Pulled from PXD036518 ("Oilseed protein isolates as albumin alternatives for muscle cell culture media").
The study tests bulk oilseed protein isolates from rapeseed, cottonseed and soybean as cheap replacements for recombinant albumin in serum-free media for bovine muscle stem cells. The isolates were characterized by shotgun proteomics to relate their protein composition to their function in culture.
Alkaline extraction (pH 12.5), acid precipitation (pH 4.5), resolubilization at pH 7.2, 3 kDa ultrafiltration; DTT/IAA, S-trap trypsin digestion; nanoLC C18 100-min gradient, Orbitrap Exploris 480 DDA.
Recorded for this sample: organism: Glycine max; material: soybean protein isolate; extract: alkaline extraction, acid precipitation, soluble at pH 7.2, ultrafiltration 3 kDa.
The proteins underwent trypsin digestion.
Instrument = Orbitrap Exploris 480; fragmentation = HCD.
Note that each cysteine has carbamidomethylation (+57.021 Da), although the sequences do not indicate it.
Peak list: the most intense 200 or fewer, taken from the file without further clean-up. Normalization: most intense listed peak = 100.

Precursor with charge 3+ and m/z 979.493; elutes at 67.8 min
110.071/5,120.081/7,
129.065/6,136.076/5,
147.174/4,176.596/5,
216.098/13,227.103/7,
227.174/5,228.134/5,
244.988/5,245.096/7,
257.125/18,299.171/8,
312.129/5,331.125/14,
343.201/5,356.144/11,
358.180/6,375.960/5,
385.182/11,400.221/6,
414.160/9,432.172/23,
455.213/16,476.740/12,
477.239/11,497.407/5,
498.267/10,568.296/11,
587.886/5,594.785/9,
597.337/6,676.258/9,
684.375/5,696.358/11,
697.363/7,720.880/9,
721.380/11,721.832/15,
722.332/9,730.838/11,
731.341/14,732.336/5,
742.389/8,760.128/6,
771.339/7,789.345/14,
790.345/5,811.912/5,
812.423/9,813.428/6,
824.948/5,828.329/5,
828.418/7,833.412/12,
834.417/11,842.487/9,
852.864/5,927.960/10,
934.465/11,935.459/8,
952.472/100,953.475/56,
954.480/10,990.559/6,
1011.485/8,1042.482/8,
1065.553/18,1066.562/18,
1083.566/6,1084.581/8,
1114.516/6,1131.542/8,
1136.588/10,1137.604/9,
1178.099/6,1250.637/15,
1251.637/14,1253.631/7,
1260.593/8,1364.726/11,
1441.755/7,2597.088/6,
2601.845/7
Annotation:
immonium H: 110.07
y2 2+: 129.07
b2: 216.10
internal PE: 227.10
internal LL: 227.17
internal LN: 228.13
internal PM(+15.99): 245.10
y2: 257.13
y5 2+: 299.17
b3: 331.13
internal PEE: 356.14
internal PM(+15.99)I: 358.18
y3: 385.18
b4-H2O: 414.16
b4: 432.17
internal PEEV: 455.21
y8 2+: 476.74
y8 2+ 13C: 477.24
y4: 498.27
internal PEEVI: 568.30
y5: 597.34
b6: 676.26
internal PEEVIQ: 696.36
internal PEEVIQ 13C: 697.36
b7-H2O: 771.34
b7: 789.35
b7 13C: 790.35
y8-H2O: 934.47
y8-H2O 13C: 935.46
y8: 952.47
y8 13C: 953.48
y8 13C2: 954.48
b10-H2O: 1042.48
y9: 1065.55
y9 13C: 1066.56
b11-NH3: 1114.52
b11: 1131.54
y10: 1136.59
y11: 1250.64
y11 13C: 1251.64
Putative IDs:
1) TNDTPM(+15.99)IGTLAGANSLLNALPEEVIQHT: very likely
2) TNDTP(+15.99)MIGTLAGANSLLNALPEEVIQHT: long shot
PTMs: oxidation on M6; Molecular formula: C125H206N34O45S; Theoretical neutral mass: 2935.4597 Da; Intensity explained: 62%; Backbone bonds with an ion: 14 of 27; From protein: Glycinin G1 (GY1, P04776); Neutral mass: 2935.457 Da; Specificity: one end was not made by the enzyme